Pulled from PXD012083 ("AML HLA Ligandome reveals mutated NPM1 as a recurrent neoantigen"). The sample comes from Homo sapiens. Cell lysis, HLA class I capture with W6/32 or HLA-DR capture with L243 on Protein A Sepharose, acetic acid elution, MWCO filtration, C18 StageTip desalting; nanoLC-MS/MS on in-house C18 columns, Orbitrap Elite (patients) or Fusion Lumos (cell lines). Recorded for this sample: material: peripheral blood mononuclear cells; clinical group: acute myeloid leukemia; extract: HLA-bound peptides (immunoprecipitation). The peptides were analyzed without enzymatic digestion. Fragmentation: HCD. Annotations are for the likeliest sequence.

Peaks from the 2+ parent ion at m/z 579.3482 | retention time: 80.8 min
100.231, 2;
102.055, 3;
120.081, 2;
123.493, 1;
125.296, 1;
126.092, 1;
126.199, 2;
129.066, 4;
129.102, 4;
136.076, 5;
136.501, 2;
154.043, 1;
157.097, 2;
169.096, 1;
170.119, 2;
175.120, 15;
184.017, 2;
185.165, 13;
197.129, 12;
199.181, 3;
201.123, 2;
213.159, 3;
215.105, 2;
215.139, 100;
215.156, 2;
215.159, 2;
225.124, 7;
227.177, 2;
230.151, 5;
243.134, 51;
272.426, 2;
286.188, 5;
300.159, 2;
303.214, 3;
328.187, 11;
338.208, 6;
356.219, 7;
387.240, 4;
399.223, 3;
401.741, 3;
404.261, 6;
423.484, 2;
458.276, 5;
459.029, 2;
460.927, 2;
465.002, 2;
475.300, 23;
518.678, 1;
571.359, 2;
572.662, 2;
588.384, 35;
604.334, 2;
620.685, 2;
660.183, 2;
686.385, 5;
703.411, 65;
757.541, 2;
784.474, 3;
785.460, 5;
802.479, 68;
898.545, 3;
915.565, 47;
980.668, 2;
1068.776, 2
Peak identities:
175.120  y1 +R
303.214  y2 +K
404.261  y3 +T
475.300  y4 +A
588.384  y5 +I
703.411  y6 +D
802.479  y7 +V
401.741  y7 2+
915.565  y8 +I
243.134  b2 +EI
356.219  b3 +I
286.188  y2-NH3
387.240  y3-NH3
571.359  y5-NH3
686.385  y6-NH3
784.474  y7-H2O
785.460  y7-NH3
898.545  y8-NH3
225.124  b2-H2O
338.208  b3-H2O
102.055  a1
215.139  a2
185.165  int IV-CO
199.181  int II-CO
213.159  int IV
215.105  int VD
227.177  int II
230.151  int TK
328.187  int IVD
399.223  int VDIA
Suggested sequence: EIIVDIATKR (prob. 0.99)
PTMs: none | Chemical formula: C51H92N14O16 | Error: +0.2 ppm | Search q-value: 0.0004 | Order taken from the database: E1-I2